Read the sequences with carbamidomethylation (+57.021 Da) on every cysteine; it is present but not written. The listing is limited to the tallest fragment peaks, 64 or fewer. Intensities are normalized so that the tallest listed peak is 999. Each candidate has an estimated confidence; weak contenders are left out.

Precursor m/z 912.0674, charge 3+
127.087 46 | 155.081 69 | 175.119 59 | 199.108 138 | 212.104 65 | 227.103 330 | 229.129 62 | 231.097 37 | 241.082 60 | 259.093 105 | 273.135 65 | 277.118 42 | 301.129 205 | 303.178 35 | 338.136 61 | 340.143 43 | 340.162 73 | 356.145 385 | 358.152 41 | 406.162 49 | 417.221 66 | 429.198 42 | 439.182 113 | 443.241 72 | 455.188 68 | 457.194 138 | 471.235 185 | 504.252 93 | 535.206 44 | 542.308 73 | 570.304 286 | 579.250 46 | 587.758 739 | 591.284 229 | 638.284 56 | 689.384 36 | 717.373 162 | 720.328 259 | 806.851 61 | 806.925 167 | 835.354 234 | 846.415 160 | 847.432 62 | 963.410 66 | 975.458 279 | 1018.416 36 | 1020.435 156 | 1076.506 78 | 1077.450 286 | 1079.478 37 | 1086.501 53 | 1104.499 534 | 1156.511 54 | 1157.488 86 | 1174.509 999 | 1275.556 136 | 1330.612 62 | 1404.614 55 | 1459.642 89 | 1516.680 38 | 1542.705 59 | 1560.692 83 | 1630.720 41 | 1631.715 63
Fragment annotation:
int. PG-CO	127.087
int. PG	155.081
y1	175.119
int. TP	199.108
int. PGG	212.104
int. EP	227.103
int. ET	231.097
int. EE-H2O	241.082
int. EE	259.093
a2	273.135
int. FE	277.118
b2	301.129
y2	303.178
int. EEP-H2O	338.136
b3-H2O	340.143
int. PGGQ	340.162
int. EEP	356.145
b3	358.152
int. FEE	406.162
y3	417.221
a4	443.241
int. PGGQD	455.188
int. PEET	457.194
b4	471.235
y4	504.252
int. FEEE	535.206
a5	542.308
b5	570.304
y11-NH3²⁺	579.250
y11²⁺	587.758
y5	591.284
y12²⁺	638.284
b6	717.373
y6	720.328
y15-H2O²⁺	806.851
y7	835.354
b7	846.415
y8	963.410
b8	975.458
y9	1020.435
a9	1076.506
y10	1077.450
b9	1104.499
y11-NH3	1157.488
y11	1174.509
y12	1275.556
b12	1459.642
b13	1560.692
Sequence: HYGLVFEEEPEETPGGQDESSNQR
P(correct): 99%
Modifications: none; Formula: C115H168N32O46; Mass error: +0.5 ppm; Taxon: Homo sapiens; Neutral mass: 2733.180 Da

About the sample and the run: The sample analysed here came from Homo sapiens. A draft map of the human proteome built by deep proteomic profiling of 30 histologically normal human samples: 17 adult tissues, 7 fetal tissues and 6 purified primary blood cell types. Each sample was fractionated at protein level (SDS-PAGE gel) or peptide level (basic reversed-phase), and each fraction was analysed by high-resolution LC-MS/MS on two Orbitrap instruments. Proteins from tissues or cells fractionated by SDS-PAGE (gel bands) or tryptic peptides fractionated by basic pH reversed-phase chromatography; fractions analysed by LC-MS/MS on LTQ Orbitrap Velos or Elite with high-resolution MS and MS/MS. Fragmentation was carried out by HCD.